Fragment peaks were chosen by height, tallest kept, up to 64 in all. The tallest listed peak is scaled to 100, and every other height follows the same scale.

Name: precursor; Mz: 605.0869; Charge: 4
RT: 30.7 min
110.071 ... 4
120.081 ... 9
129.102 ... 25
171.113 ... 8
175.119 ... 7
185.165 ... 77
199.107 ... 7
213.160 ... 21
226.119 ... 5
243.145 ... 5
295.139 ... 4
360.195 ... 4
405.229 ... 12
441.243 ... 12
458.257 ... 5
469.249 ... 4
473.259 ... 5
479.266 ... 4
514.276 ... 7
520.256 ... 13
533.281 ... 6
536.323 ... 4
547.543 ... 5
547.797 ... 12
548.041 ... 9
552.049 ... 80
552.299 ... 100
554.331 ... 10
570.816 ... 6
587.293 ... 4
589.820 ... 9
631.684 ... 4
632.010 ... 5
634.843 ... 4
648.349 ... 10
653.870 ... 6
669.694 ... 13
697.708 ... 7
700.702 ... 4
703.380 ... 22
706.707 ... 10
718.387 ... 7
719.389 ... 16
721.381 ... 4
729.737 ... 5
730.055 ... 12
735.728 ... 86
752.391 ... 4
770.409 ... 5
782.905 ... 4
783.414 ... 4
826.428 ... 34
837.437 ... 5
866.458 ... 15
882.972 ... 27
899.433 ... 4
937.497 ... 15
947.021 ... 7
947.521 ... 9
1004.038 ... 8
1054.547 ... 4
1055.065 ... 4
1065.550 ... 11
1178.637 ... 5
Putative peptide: LVPTNKISEEKLQAFAKDMVR
Conf.: 0.99
Mods: none; Elemental formula: C107H181N29O32S; Theoretical neutral mass: 2416.3148 Da; Bonds covered: 18 of 20; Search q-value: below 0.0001; Measured neutral mass: 2416.318 Da
What each peak is: 552.299 (y_19++++ 13C) | 735.728 (y_19+++) | 552.049 (y_19++++) | 185.165 (a_2) | 826.428 (y_14++) | 882.972 (y_15++) | 703.380 (y_18+++) | 213.160 (b_2) | 719.389 (y_6) | 937.497 (y_8) | 866.458 (y_7) | 669.694 (y_17+++) | 520.256 (y_4) | 441.243 (int. PTNK) | 547.797 (b_10-NH3++) | 405.229 (y_3) | 1065.550 (y_9) | 648.349 (y_5) | 554.331 (int. PTNKI) | 589.820 (y_10++) | 947.521 (y_16++ 13C) | 120.081 (immonium F) | 171.113 (int. PT-CO) | 1004.038 (y_17++) | 199.107 (int. PT) | 718.387 (y_12++) | 947.021 (y_16++) | 175.119 (y_1) | 653.870 (y_11++) | 533.281 (y_9++) | 243.145 (int. NK) | 1178.637 (y_10) | 631.684 (y_16+++) | 479.266 (y_12+++) | 783.414 (y_13++ 13C) | 360.195 (y_6++) | 782.905 (y_13++) | 1054.547 (y_18++) | 469.249 (y_8++)

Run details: Sample from Akkermansia muciniphila ATCC BAA-835. Recorded for this sample: strain: MucT (ATCC BAA-835); material: cells; medium: basal medium; treatment: vehicle control; time: 21 h. Digestion enzyme: trypsin. Spectra were acquired by HCD fragmentation; the instrument was Orbitrap Exploris 480.